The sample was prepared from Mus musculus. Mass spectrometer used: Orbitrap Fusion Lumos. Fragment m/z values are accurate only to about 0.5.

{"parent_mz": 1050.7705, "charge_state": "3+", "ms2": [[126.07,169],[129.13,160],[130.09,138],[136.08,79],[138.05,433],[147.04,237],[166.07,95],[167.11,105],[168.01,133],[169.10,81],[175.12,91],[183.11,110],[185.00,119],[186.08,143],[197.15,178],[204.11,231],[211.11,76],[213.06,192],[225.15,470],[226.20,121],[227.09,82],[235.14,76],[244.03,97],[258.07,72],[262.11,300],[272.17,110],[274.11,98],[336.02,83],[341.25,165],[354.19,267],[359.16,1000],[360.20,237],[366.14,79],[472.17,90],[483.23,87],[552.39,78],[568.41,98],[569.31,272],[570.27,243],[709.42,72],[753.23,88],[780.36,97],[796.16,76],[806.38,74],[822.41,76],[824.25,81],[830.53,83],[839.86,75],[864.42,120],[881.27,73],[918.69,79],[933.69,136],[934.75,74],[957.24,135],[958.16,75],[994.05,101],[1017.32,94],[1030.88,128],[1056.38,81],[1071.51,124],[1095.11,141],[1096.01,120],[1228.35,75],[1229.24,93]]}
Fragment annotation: 129.13 is y1-H2O, 147.04 is y1, 197.15 is a2, 225.15 is b2, 244.03 is y2-H2O, 262.11 is y2, 336.02 is b3-H2O, 341.25 is y3-H2O, 354.19 is b3, 359.16 is y3, 360.20 is y3 M+1, 472.17 is y4, 569.31 is y5, 753.23 is b8-H3PO4, 824.25 is b9-H3PO4, 839.86 is b17-H3PO4^2+, 864.42 is y8, 1095.11 is b21-H3PO4^2+
Candidate: SHETDGGS(ph)AHGDEEDDGPHFEPVVPLPDK, 0.90; else SHET(ph)DGGSAHGDEEDDGPHFEPVVPLPDK, 0.10
Modified residues: phosphorylation on S8
Formula: C130H189N36O54P
Matched intensity: 44%
Backbone bonds with an ion: 8 of 28
Protein's organism: Mus musculus